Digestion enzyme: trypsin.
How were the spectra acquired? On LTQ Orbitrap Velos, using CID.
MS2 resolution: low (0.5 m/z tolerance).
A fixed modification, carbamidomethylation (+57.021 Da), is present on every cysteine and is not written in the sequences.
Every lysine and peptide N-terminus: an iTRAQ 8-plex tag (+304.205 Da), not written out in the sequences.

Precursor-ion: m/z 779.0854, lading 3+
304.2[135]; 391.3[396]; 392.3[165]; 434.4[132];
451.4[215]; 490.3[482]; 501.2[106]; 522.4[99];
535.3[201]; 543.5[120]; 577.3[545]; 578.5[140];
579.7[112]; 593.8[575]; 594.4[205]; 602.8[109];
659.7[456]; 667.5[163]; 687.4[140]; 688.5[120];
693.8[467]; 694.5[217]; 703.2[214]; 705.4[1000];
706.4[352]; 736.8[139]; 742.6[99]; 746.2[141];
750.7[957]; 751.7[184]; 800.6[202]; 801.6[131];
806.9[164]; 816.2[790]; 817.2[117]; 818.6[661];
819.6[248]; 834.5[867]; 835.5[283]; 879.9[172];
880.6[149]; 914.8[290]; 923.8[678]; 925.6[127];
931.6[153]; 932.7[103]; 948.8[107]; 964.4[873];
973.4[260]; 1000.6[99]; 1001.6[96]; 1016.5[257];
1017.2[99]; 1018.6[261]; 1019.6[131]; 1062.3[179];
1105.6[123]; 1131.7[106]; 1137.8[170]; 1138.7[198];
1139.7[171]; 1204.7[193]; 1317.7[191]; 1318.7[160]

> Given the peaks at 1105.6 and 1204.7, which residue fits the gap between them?
With a residue mass of 99.1, valine (V) matches the gap of 99.1.

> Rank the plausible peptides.
1. ESANQPSSVLSLLQSVSER, firm, 99%

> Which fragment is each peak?
  304.2 y2
  391.3 y3
  434.4 b1
  490.3 y4
  577.3 y5
  578.5 y5 isotope
  593.8 b9-18^2
  602.8 b9^2
  659.7 y12^2 or b10^2
  687.4 y6-18
  703.2 y13^2 or b11^2
  705.4 y6
  742.6 y14-18^2
  750.7 b12-18^2
  816.2 b13^2
  818.6 y7
  819.6 y7 isotope
  834.5 b5
  835.5 b5 isotope
  923.8 b15^2
  931.6 y8 or b6
  973.4 b16^2
  1000.6 y9-18 or b7-18
  1016.5 b17^2
  1018.6 b7 or y9
  1105.6 b8
  1131.7 y10
  1204.7 b9
  1317.7 b10 or y12